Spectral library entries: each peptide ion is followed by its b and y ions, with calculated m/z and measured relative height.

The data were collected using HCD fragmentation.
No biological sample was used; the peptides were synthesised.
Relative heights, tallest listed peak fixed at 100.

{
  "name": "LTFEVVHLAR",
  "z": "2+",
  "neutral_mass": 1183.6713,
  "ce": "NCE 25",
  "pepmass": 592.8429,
  "mzs": [485.777, 595.367, 536.301, 970.547, 496.299, 694.436, 823.478, 215.139, 491.250, 359.240, 590.318, 246.156, 175.119, 412.243, 826.446, 1071.595, 689.387, 939.530, 1010.567, 347.722, 362.207],
  "intensities": [100, 54, 49, 46, 39, 34, 32, 20, 17, 12, 12, 9, 7, 7, 7, 7, 5, 5, 4, 3, 2],
  "ann": ["y8(2+)", "y5", "y9(2+)", "y8", "y4", "y6", "y7", "b2", "b4", "y3", "b5", "y2", "y1", "y7(2+)", "b7", "y9", "b6", "b8", "b9", "y6(2+)", "b3"]
}

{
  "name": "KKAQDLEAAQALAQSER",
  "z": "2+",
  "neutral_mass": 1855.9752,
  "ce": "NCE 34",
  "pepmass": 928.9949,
  "mzs": [1044.543, 1173.586, 973.506, 1286.670, 902.469, 175.119, 590.289, 774.410, 864.947, 257.197, 571.320, 703.373, 1401.697, 328.234, 391.194, 884.484, 519.252, 684.404, 813.446, 1600.792, 955.521, 456.293, 304.162, 1529.755],
  "intensities": [100, 73, 66, 52, 51, 44, 43, 42, 38, 30, 29, 29, 29, 21, 20, 19, 16, 16, 16, 14, 11, 10, 8, 7],
  "ann": ["y10", "y11", "y9", "y12", "y8", "y1", "y5", "y7", "y16(2+)", "b2", "b5", "y6", "y13", "b3", "y3", "b8", "y4", "b6", "b7", "y15", "b9", "b4", "y2", "y14"]
}

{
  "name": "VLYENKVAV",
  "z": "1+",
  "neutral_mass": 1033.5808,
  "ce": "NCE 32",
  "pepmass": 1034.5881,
  "mzs": [846.472, 747.404, 213.160, 917.509, 376.223, 505.266, 619.309, 416.287, 530.330, 822.436, 659.372, 935.520],
  "intensities": [100, 37, 32, 32, 24, 21, 19, 18, 10, 5, 4, 3],
  "ann": ["b7", "b6", "b2", "b8", "b3", "b4", "b5", "y4", "y5", "y7", "y6", "y8"]
}

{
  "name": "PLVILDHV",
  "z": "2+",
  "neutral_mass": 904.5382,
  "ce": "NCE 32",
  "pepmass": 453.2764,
  "mzs": [211.144, 255.145, 695.409, 596.340, 370.172, 483.256, 808.493, 310.213, 118.086, 651.408, 394.737, 423.297],
  "intensities": [100, 73, 66, 54, 41, 37, 34, 29, 8, 7, 6, 5],
  "ann": ["b2", "y2", "y6", "y5", "y3", "y4", "y7", "b3", "y1", "b6", "b7(2+)", "b4"]
}

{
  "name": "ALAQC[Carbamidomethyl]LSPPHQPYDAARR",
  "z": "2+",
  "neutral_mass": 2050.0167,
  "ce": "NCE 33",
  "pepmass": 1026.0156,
  "mzs": [175.119, 473.294, 654.334, 1578.737, 1203.594, 848.437, 1307.660, 185.128, 697.850, 1876.912, 544.255, 834.407, 933.955, 1075.535, 256.166, 384.224, 744.371, 754.392, 898.436, 1394.692, 557.281, 1210.608],
  "intensities": [100, 95, 75, 50, 35, 30, 25, 20, 20, 20, 15, 15, 15, 15, 10, 10, 10, 10, 10, 10, 5, 5],
  "ann": ["y1", "y4", "y11(2+)", "b14", "b11", "y7", "y11", "b2", "y12(2+)", "b17", "b5", "y14(2+)", "y16(2+)", "b10", "b3", "b4", "b7", "y13(2+)", "y15(2+)", "y12", "y9(2+)", "y10"]
}

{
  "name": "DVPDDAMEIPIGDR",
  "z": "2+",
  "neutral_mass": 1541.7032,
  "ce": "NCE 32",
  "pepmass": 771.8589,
  "mzs": [557.304, 799.431, 930.471, 670.388, 664.811, 1116.535, 1001.508, 1231.562, 1328.615, 175.119, 347.167, 215.103, 460.251, 613.246, 873.329],
  "intensities": [100, 39, 35, 33, 28, 19, 18, 18, 16, 13, 8, 4, 3, 3, 2],
  "ann": ["y5", "y7", "y8", "y6", "y12(2+)", "y10", "y9", "y11", "y12", "y1", "y3", "b2", "y4", "b6", "b8"]
}

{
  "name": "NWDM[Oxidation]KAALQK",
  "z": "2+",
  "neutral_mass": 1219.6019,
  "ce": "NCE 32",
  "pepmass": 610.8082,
  "mzs": [920.487, 147.113, 301.130, 553.787, 530.330, 459.293, 275.171, 658.425, 388.255, 805.460, 416.156, 460.747, 403.234, 833.361, 946.445, 762.324, 563.192, 1074.504, 691.287, 381.666, 473.726, 1106.566],
  "intensities": [100, 78, 64, 60, 58, 43, 41, 35, 34, 33, 31, 26, 23, 22, 16, 13, 12, 8, 5, 3, 3, 2],
  "ann": ["y8", "y1", "b2", "y9(2+)", "y5", "y4", "y2", "y6", "y3", "y7", "b3", "y8(2+)", "y7(2+)", "b7", "b8", "b6", "b4", "b9", "b5", "b6(2+)", "b8(2+)", "y9"]
}

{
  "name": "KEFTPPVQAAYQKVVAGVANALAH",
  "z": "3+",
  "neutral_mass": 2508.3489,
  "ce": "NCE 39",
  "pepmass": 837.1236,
  "mzs": [156.077, 227.114, 506.261, 340.198, 258.145, 405.213, 525.278, 596.315, 823.442, 411.235, 752.405, 799.435, 922.510, 464.250, 603.314, 998.531, 1069.568, 350.687, 499.769, 695.383, 927.493, 957.528, 1002.555, 1021.579, 1232.631],
  "intensities": [100, 32, 10, 9, 8, 6, 6, 6, 6, 5, 5, 5, 5, 3, 3, 3, 3, 2, 2, 2, 2, 2, 2, 2, 2],
  "ann": ["y1", "y2", "b4", "y3", "b2", "b3", "y5", "y6", "y9", "y4", "y8", "b7", "y10", "b8(2+)", "b5", "b9", "b10", "b6(2+)", "b9(2+)", "y7", "b8", "b18(2+)", "y20(2+)", "y11", "b11"]
}